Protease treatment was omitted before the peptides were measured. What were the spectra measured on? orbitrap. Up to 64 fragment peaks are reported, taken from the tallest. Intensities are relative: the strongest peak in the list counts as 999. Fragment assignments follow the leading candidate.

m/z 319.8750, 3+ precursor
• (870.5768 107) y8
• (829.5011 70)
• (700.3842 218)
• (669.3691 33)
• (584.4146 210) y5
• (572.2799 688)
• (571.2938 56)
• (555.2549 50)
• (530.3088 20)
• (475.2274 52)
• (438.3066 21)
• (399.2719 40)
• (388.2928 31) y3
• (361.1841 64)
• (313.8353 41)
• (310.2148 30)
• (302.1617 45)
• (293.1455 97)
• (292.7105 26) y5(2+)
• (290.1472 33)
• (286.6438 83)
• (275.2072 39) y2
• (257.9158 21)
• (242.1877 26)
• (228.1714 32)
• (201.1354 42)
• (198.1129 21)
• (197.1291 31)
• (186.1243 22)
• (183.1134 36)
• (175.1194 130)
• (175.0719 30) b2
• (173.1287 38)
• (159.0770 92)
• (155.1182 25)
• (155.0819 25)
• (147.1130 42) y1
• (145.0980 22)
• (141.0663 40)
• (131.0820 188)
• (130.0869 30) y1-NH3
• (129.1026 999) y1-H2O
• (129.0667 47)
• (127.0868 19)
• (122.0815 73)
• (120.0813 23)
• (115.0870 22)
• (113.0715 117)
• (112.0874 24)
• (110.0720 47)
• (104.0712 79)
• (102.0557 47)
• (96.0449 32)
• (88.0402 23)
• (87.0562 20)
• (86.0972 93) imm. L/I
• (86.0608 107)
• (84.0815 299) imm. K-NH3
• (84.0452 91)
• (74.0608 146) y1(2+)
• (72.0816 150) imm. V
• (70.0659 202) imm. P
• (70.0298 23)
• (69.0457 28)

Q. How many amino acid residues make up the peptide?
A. Peptide length = 9 residues.

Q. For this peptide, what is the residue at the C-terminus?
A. Lysine [K].

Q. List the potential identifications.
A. SSAKPVIKK
Posterior probability: 99%

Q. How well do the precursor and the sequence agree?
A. The calculated m/z comes out at 319.8746, for an error of +1.4 ppm.

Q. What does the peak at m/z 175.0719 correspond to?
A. You are looking at b2 at m/z 175.0719, which corresponds to the first 2 residues (SS), charge 1+.